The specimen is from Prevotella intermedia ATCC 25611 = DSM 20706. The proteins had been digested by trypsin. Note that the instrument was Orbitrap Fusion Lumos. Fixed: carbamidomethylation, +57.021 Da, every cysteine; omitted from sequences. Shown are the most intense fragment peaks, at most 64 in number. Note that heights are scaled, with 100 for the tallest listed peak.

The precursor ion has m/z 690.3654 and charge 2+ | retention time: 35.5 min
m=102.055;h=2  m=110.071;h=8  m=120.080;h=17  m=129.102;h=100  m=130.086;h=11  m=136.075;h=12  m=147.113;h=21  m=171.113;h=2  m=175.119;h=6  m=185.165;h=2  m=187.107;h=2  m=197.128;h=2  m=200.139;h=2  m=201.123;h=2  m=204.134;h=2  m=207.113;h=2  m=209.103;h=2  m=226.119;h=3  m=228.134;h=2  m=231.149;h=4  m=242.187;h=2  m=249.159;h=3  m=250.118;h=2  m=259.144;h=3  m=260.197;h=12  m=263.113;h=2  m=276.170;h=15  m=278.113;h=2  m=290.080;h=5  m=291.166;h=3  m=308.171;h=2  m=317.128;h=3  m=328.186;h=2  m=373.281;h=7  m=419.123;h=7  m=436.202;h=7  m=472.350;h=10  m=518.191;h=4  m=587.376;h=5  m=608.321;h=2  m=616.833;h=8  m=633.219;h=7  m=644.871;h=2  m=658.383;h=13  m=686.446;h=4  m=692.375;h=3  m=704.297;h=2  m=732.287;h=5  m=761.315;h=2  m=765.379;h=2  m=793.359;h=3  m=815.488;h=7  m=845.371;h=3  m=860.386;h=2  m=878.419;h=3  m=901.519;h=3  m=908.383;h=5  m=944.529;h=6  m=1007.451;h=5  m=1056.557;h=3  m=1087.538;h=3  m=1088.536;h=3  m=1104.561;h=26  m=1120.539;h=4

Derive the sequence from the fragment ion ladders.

Since the precursor at m/z 690.3654 has charge 2+, its neutral mass is 1378.716 Da.

For the y series, read from the C-terminus and start from water plus a proton (19.018):
y1 147.113: +128.095 = K
y2 260.197: +113.084 = L/I
y3 373.281: +113.084 = L/I
y4 472.350: +99.069 = V
y5 587.376: +115.026 = D
y6 686.446: +99.070 = V
y7 815.488: +129.042 = E
y8 944.529: +129.041 = E
y9 1104.561: +160.032 = C(+57.02)
Spacing between the final y ion and MH+: 275.16 = a gap that may be F + K (this step gives no order)

b ladder, read from the N-terminal end, beginning with a proton (1.007):
b2 276.170: +275.163 = a gap that may be F + K (this step gives no order)
b3 436.202: +160.032 = C(+57.02)
b? 793.359: +357.157 = residues not identified by this step
b? 908.383: +115.024 = D
b? 1007.451: +99.068 = V
b? 1120.539: +113.088 = L/I
Going from the last b ion to the whole peptide (MH+ minus water): 241.17 = a gap that may be K + L/I (this step gives no order)

These steps get as far as (275.163 Da)CEEVDVLLK, leaving the gaps open. Leu and Ile weigh the same, so both are written L.

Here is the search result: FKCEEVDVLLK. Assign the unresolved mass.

275.163: FK, 275.163 by calculation
Its calculated mass is 1378.717 Da, and the precursor gives 1378.716.

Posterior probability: 99%
Explained peaks: 129.102 y1-18; 1104.561 y9; 147.113 y1; 120.080 F immonium; 276.170 b2; 260.197 y2; 130.086 y1-17; 472.350 y4; 616.833 y10^2; 419.123 internal CEE; 373.281 y3; 815.488 y7; 436.202 b3; 944.529 y8; 908.383 b7; 1007.451 b8; 587.376 y5; 290.080 internal CE; 518.191 internal CEEV; 1120.539 b9; 686.446 y6; 259.144 b2-17; 1088.536 y9-17 M+1; 793.359 b6; 1087.538 y9-17; 608.321 y10-17^2; 328.186 internal DVL; 102.055 E immonium; 242.187 y2-18